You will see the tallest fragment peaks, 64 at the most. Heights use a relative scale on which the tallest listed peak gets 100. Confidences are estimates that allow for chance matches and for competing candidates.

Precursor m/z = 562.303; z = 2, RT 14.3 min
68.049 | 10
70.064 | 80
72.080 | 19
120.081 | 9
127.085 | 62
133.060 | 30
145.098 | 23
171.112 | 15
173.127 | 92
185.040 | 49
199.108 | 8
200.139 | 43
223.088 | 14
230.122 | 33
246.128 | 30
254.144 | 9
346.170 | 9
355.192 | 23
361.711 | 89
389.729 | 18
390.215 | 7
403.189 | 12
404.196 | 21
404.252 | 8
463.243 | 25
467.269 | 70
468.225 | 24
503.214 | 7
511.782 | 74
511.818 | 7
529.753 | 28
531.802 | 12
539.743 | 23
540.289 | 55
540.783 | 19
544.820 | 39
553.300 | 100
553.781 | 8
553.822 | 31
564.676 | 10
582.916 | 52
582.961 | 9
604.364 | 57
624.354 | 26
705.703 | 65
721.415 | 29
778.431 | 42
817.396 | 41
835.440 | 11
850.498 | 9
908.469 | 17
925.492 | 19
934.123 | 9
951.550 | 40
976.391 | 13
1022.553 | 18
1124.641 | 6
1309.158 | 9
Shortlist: {"TPFGPVHVNR": "secure"}
Backbone bonds with an ion: 6 of 9; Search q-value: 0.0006; Organism: Equus caballus; Precursor neutral mass: 1122.591 Da; Residues whose order the peaks leave open: V6-V8, N9-R10
What each peak is: [(70.064, "imm P"), (72.080, "imm V"), (120.081, "imm F"), (171.112, "a2+"), (199.108, "b2+"), (346.170, "b3+"), (511.782, "y9++"), (553.300, "parent-H2O++"), (553.781, "parent-NH3++"), (624.354, "y5+"), (721.415, "y6+"), (778.431, "y7+"), (835.440, "b8+"), (908.469, "y8-NH3+"), (925.492, "y8+"), (1022.553, "y9+")]

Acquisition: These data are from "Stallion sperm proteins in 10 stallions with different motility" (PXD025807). The biological source of the sample is Equus caballus. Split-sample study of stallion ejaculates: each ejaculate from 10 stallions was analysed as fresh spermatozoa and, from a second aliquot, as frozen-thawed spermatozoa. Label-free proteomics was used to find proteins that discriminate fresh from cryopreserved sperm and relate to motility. Sample details: material: spermatozoa; method: reversed-phase UHPLC, positive ESI, Q-TOF, auto MS/MS, label-free. The proteins had been digested by trypsin. Fragmentation = CID.